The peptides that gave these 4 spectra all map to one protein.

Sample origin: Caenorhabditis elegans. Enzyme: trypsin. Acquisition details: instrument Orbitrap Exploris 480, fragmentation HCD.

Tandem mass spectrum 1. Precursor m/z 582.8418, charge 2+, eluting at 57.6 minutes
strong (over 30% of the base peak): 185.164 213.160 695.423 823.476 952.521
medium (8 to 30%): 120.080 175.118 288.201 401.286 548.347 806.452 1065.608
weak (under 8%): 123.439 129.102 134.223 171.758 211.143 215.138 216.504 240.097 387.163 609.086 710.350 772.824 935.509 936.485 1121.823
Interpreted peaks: 175.118 -> y1 +R; 288.201 -> y2 +L; 401.286 -> y3 +I; 548.347 -> y4 +F; 695.423 -> y5 +F; 823.476 -> y6 +Q; 952.521 -> y7 +E; 1065.608 -> y8 +L; 213.160 -> b2 +VL; 806.452 -> y6-NH3; 185.164 -> a2; 120.080 -> imm F
Best candidate: VLEQFFILR (confidence 99%)

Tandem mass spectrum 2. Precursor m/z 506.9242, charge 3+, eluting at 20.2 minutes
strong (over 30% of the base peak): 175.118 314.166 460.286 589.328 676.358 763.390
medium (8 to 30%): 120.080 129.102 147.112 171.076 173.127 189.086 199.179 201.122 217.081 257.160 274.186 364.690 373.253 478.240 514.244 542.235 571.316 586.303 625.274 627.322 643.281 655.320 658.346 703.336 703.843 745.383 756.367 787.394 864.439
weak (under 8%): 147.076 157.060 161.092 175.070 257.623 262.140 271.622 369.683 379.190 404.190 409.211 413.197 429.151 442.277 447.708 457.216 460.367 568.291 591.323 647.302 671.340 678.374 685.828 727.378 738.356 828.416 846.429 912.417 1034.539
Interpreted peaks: 175.118 -> y1 +R; 274.186 -> y2 +V; 373.253 -> y3 +V; 460.286 -> y4 +S; 589.328 -> y5 +E; 676.358 -> y6 +S; 763.390 -> y7 +S; 864.439 -> y8 +T; 1034.539 -> y10 +GI; 586.303 -> y11 2+ +H; 703.336 -> y13 2+ +SM(+15.99); 201.122 -> b2 +LS; 542.235 -> b5 +M(+15.99)HG; 271.622 -> b5 2+; 655.320 -> b6 +I; 756.367 -> b7 +T; 257.160 -> y2-NH3; 442.277 -> y4-H2O; 571.316 -> y5-H2O; 658.346 -> y6-H2O; 745.383 -> y7-H2O; 846.429 -> y8-H2O; 671.340 -> y13-CH4SO 2+; 478.240 -> b5-CH4SO; 591.323 -> b6-CH4SO; 738.356 -> b7-H2O; 369.683 -> b7-H2O 2+; 413.197 -> b8-H2O 2+; 912.417 -> b9-H2O; 173.127 -> a2; 514.244 -> a5; 627.322 -> a6; 147.076 -> int(SS-CO); 157.060 -> int(SS-H2O); 161.092 -> int(TS-CO); 171.076 -> int(TS-H2O); 175.070 -> int(SS); 189.086 -> int(TS); 217.081 -> int(SE); 429.151 -> int(SM(+15.99)HG); 703.843 -> y13 2+ isotope
Best candidate: LSM(+15.99)HGITSSESVVR (confidence 99%)

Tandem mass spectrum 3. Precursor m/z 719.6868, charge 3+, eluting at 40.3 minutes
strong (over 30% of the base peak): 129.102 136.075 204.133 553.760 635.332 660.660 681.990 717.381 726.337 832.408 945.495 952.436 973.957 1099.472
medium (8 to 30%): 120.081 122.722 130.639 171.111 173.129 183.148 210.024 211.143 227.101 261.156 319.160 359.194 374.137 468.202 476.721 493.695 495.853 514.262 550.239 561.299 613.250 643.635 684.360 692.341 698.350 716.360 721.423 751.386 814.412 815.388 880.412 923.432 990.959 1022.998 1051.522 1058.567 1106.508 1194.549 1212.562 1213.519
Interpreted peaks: 204.133 -> y2 +GK; 319.160 -> y3 +D; 561.299 -> y5 +NK; 717.381 -> y7 +GV; 359.194 -> y7 2+; 832.408 -> y8 +D; 945.495 -> y9 +L; 1058.567 -> y10 +L; 716.360 -> y13 2+ +PEM(+15.99); 923.432 -> y17 2+; 973.957 -> y18 2+ +T; 681.990 -> y19 3+ +P; 211.143 -> b2 +LP; 726.337 -> b7; 952.436 -> b9 +PE; 1099.472 -> b10 +M(+15.99); 1212.562 -> b11 +L; 129.102 -> y1-H2O; 814.412 -> y8-H2O; 815.388 -> y8-NH3; 684.360 -> y13-CH4SO 2+; 1194.549 -> b11-H2O; 183.148 -> a2; 698.350 -> p-CH4SO 3+; 227.101 -> int(PE); 374.137 -> int(PEM(+15.99)); 613.250 -> int(PTGNEN)
Best candidate: LPTGNENPEM(+15.99)LLDGVNKDGK (confidence 98%)

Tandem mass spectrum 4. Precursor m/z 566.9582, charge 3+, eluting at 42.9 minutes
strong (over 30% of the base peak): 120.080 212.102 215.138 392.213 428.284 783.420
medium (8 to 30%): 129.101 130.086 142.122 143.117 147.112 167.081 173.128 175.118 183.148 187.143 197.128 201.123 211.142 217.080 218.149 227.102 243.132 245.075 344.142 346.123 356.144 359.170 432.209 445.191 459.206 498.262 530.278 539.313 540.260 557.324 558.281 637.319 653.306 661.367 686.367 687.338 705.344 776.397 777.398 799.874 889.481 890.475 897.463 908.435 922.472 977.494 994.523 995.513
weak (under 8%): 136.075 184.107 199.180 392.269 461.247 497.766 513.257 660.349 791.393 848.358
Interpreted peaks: 147.112 -> y1 +K; 218.149 -> y2 +A; 428.284 -> y4 +PI; 557.324 -> y5 +E; 686.367 -> y6 +E; 783.420 -> y7 +P; 392.213 -> y7 2+; 897.463 -> y8 +N; 994.523 -> y9 +P; 497.766 -> y9 2+; 215.138 -> b2 +LT; 459.206 -> b4 +DE; 558.281 -> b5 +V; 705.344 -> b6 +F; 129.101 -> y1-H2O; 130.086 -> y1-NH3; 201.123 -> y2-NH3; 539.313 -> y5-H2O; 977.494 -> y9-NH3; 197.128 -> b2-H2O; 540.260 -> b5-H2O; 687.338 -> b6-H2O; 187.143 -> a2; 530.278 -> a5; 183.148 -> int(PI-CO); 184.107 -> int(PN-CO); 211.142 -> int(PI); 212.102 -> int(PN); 217.080 -> int(TD); 227.102 -> int(PE); 245.075 -> int(DE); 344.142 -> int(DEV); 346.123 -> int(TDE); 356.144 -> int(PEE); 359.170 -> int(FPN); 445.191 -> int(TDEV); 637.319 -> int(PEEPIA); 120.080 -> imm F
Best candidate: LTDEVFPNPEEPIAK (confidence 99%)

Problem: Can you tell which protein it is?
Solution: Tudor domain-containing protein (ekl-1, Q19731).

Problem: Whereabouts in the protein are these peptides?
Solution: LTDEVFPNPEEPIAK (8-22), LPTGNENPEMLLDGVNKDGK (23-42), VLEQFFILR (189-197), LSMHGITSSESVVR (505-518).

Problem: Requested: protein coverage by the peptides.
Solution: The covered part amounts to 58 of 606 residues (10%).